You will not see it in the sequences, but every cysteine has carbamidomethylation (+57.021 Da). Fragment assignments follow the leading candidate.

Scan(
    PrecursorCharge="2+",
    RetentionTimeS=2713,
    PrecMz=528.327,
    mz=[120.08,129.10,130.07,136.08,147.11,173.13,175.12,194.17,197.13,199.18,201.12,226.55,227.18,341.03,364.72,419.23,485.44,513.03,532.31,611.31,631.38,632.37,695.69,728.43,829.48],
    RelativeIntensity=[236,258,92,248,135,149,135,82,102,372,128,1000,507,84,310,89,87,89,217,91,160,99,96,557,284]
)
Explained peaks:
728.43	y(7)
227.18	b(2)
199.18	a(2)
364.72	y(7)^2+
829.48	y(8)
129.10	y(1)-18
532.31	y(5)
631.38	y(6)
147.11	y(1)
201.12	y(2)-17
197.13	internal-PV
419.23	y(4)
Top hit: LLTPVLNSAK
Reliability: 99%
Other contenders: n/a
PTMs: none; Calculated mass: 1054.6386 Da; Explained intensity: 56%; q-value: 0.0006; Order not fixed by the main ion series: N7-A9

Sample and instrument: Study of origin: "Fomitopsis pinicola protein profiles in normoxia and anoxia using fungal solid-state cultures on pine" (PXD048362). The biological source of the sample is Fomitopsis pinicola. The proteins underwent trypsin digestion. Recorded on Orbitrap Exploris 480.